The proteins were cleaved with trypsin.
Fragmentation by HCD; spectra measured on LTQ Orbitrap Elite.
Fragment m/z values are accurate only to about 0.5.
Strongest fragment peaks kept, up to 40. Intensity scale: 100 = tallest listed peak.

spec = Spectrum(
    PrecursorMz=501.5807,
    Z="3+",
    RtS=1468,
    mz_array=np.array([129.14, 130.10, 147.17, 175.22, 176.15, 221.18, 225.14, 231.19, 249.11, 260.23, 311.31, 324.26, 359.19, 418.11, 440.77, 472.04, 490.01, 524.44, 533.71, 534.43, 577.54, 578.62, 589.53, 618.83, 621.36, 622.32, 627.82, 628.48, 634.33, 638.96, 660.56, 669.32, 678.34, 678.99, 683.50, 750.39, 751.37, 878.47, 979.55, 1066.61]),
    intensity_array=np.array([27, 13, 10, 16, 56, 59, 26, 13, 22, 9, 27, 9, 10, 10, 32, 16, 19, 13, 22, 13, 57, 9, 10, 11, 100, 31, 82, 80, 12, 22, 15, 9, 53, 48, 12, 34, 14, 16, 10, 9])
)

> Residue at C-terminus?
Arginine (R)

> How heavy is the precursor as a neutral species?
Computed: 1501.720 Da. Method: (m/z − 1.00728) × 3.

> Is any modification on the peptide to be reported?
No reportable modification.

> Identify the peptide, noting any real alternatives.
FTTSSTKEPWYR
Match confidence: 99%
Next best: -

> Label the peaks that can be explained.
y1	175.22
a2	221.18
b2-H2O	231.19
b2	249.11
y4^2	311.31
y8^2	533.71
y9^2	577.54
y10-H2O^2	618.83
y4	621.36
y4+i	622.32
y10^2	627.82
y11-H2O^2	669.32
y11^2	678.34
y5	750.39
y5+i	751.37
y6	878.47
y7 or b9	979.55
y8	1066.61

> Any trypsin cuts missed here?
Total missed: 1 (after K7).

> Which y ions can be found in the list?
y1, y4, y5, y6, y8, y9, y10 and y11.

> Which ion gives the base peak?
At m/z 621.36 the ion is y4, which denotes the last 4 residues (PWYR), charge 1+.